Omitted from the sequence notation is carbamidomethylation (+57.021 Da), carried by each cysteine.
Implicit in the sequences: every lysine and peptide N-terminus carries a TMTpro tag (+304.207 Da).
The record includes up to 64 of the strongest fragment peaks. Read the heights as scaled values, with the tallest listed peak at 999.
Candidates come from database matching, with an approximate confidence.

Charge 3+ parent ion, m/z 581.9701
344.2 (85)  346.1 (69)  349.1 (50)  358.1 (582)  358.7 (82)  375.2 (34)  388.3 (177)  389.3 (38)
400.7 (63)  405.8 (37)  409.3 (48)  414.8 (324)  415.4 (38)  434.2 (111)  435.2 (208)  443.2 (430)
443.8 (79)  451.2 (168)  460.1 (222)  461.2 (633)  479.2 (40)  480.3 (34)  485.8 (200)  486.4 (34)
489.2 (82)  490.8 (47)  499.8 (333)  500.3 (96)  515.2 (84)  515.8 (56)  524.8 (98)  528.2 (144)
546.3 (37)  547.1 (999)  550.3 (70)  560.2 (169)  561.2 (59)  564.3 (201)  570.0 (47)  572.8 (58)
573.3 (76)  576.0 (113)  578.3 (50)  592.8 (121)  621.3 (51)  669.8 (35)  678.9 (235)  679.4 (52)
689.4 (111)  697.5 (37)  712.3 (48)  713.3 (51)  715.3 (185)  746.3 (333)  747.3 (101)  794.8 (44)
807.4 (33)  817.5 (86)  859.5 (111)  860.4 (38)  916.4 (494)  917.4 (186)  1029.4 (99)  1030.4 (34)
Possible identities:
1. SADHLGLGEGDGGVR, probability 0.99
Modified residues: only the fixed ones
Elemental formula: C66[13C]7H119N21[15N]2O26
Precursor mass error: +0.7 ppm
Intensity explained: 54%
Cleavages seen: 9 of 14
Source protein: Shedu protein SduA C-terminal domain-containing protein (KY5_4200, A0A291QCB8)
Observed mass: 1742.888 Da
Order taken from the database: S1-D3, G12-R15
Ion assignments:
- 358.1: b4++
- 388.3: y4+
- 389.3: y4+ isotope
- 414.8: b5++
- 435.2: a2+
- 443.2: b6++
- 499.8: b7++
- 515.2: y11++
- 528.2: b8++
- 550.3: a3+
- 560.2: y6+
- 561.2: y6+ isotope
- 576.0: precursor-H2O+++
- 578.3: b3+
- 592.8: b9++
- 621.3: b10++
- 678.9: b11++
- 689.4: y7+
- 715.3: b4+
- 746.3: y8+
- 747.3: y8+ isotope
- 859.5: y9+
- 860.4: y9+ isotope
- 916.4: y10+
- 917.4: y10+ isotope
- 1029.4: y11+
- 1030.4: y11+ isotope

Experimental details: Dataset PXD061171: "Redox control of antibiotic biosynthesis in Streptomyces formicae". The sample comes from Streptomyces formicae. Experimental condition: material: whole-cell biomass; medium: SFM agar; time: 5 days growth. Digestion protease: trypsin. Fragmentation was carried out by CID, with Orbitrap Eclipse as the instrument. Fragments were measured at unit resolution, so match them within 0.5 m/z.